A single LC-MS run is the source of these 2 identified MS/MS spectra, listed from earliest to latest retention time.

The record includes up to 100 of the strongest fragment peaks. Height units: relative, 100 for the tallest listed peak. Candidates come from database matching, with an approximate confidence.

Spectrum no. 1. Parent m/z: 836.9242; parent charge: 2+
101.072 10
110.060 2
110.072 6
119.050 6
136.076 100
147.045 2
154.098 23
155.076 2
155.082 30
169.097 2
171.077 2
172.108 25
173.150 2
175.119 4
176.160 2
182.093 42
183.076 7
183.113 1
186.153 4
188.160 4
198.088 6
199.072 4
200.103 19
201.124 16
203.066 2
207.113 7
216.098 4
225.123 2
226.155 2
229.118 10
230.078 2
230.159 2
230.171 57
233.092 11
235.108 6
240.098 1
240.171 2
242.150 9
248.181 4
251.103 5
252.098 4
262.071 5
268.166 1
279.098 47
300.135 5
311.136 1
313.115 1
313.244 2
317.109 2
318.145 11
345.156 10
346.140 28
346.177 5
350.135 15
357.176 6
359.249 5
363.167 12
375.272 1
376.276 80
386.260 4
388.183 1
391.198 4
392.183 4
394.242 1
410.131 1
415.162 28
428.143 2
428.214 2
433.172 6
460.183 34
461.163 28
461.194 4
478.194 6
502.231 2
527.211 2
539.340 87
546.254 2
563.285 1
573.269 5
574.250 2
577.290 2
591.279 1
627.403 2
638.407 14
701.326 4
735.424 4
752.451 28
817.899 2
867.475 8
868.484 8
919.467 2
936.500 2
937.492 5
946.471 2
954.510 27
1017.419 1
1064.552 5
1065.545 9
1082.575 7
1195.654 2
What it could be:
- QAYDLQSDNVYK(+229.16) 0.99
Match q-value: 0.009; Species: Mus musculus; Precursor neutral mass: 1671.834 Da
Fragment ions: 376.276 is y1, 539.340 is y2, 638.407 is y3, 752.451 is y4, 867.475 is y5, 954.510 is y6, 1082.575 is y7, 1195.654 is y8, 200.103 is b2, 363.167 is b3, 478.194 is b4, 591.279 is b5, 359.249 is y1-17, 735.424 is y4-17, 936.500 is y6-18, 937.492 is y6-17, 1064.552 is y7-18, 1065.545 is y7-17, 182.093 is b2-18, 183.076 is b2-17, 345.156 is b3-18, 346.140 is b3-17, 460.183 is b4-18, 461.163 is b4-17, 573.269 is b5-18, 574.250 is b5-17, 701.326 is b6-18, 101.072 is a1, 172.108 is a2, 563.285 is a5, 198.088 is QS-18 internal, 201.124 is DL-28 internal, 203.066 is SD internal, 207.113 is AY-28 internal, 216.098 is QS internal, 229.118 is DL internal, 230.078 is DN internal, 235.108 is AY internal, 242.150 is LQ internal, 251.103 is YD-28 internal, 279.098 is YD internal, 317.109 is SDN internal, 350.135 is AYD internal, 357.176 is DLQ internal, 392.183 is YDL internal, 136.076 is imm(Y), 230.171 is tag ion, 868.484 is y5 13C

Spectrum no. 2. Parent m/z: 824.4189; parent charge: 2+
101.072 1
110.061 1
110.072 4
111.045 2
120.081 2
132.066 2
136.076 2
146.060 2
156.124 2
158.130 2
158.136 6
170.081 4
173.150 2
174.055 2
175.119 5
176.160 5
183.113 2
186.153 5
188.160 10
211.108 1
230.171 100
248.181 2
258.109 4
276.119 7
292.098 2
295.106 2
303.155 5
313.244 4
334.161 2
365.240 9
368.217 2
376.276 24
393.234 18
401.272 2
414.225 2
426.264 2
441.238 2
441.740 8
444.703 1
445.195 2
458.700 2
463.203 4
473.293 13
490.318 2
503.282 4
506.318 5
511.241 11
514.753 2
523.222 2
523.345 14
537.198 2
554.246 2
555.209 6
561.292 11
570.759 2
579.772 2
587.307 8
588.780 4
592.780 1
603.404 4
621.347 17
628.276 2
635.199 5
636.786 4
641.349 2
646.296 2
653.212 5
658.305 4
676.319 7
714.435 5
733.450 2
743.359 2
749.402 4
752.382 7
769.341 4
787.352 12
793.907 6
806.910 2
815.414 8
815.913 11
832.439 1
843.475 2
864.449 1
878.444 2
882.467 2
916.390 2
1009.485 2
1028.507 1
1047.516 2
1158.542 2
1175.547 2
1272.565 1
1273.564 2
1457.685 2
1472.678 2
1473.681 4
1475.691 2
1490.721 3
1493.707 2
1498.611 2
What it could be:
- (+229.16)-YIDQEELNK(+229.16) + a calcium ion in place of two protons (+37.947 Da) (site open) 0.90
Precursor neutral mass: 1646.823 Da
Fragment ions: 376.276 is y1, 490.318 is y2, 603.404 is y3, 393.234 is b1, 506.318 is b2, 621.347 is b3, 749.402 is b4, 916.390 is b5, 1272.565 is b8, 473.293 is y2-17, 714.435 is y4-18, 1009.485 is y6-18, 365.240 is a1, 815.414 is p-18(2+), 815.913 is p-17(2+), 101.072 is imm(Q), 136.076 is imm(Y), 230.171 is tag ion, 1273.564 is b8 13C

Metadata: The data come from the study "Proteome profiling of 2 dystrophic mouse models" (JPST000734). Source species: Mus musculus. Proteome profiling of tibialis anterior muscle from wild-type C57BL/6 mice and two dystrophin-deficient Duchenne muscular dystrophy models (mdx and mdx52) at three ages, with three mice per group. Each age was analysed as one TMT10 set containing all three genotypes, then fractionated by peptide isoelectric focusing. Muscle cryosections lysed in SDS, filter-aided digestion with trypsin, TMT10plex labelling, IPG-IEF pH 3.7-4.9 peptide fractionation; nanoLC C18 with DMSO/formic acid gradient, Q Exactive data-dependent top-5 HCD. Sample conditions: strain: C57BL/6 background; material: tibialis anterior muscle; health: mixed: healthy and Duchenne muscular dystrophy models; multiplexed genotypes: wild type, mdx, mdx52 (3 mice each); fraction: IEF fraction 27. The peptides result from digestion with trypsin. Instrument used: Q Exactive. Fragmentation used: HCD.